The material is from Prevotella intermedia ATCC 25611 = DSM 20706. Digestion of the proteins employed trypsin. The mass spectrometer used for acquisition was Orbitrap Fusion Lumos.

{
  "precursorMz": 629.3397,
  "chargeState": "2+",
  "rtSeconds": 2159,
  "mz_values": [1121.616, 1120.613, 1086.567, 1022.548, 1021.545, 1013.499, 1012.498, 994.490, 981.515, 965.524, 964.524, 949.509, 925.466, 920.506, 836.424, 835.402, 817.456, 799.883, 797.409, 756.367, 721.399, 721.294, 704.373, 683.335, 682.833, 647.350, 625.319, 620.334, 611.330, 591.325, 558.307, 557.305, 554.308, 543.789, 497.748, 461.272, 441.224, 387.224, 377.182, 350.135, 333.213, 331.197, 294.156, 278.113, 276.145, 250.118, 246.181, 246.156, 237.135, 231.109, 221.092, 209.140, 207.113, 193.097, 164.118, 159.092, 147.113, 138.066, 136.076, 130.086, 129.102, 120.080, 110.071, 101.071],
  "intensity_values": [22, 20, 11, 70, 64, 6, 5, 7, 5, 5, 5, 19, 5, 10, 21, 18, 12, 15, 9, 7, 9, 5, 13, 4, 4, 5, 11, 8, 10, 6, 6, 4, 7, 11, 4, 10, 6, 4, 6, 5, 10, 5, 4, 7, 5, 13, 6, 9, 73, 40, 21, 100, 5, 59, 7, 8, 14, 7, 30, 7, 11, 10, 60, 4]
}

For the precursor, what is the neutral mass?
Result 1256.665 Da; calc: (m/z − 1.00728) × 2.

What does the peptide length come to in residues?
Residue count: 11.

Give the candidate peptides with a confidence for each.
HVGFLGWQSVK, probability 0.99

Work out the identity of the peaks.
y1: 147.113
y2: 246.181
y3: 333.213
y4: 461.272
y5: 647.350
y6: 704.373
y7: 817.456
y8: 964.524
y9: 1021.545
y10: 1120.613
b2: 237.135
b3: 294.156
b4: 441.224
b5: 554.308
b6: 611.330
b7: 797.409
b8: 925.466
b9: 1012.498
y1-H2O: 129.102
y1-NH3: 130.086
b3-H2O: 276.145
b9-H2O: 994.490
b9-H2O 2+: 497.748
a2: 209.140
prec-H2O 2+: 620.334
imm Q: 101.071
imm H: 110.071
imm F: 120.080
imm W: 159.092
y8 M+1: 965.524
b9 M+1: 1013.499
y9 M+1: 1022.548
y10 M+1: 1121.616

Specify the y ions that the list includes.
y1, y2, y3, y4, y5, y6, y7, y8, y9 and y10.

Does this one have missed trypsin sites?
Zero missed sites.

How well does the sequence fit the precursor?
The calculated value is m/z 629.3406, and the resulting error is -1.4 ppm.

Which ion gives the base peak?
The peak at m/z 209.140 is the ion a2, which here means the first 2 residues (HV), charge 1+, minus CO.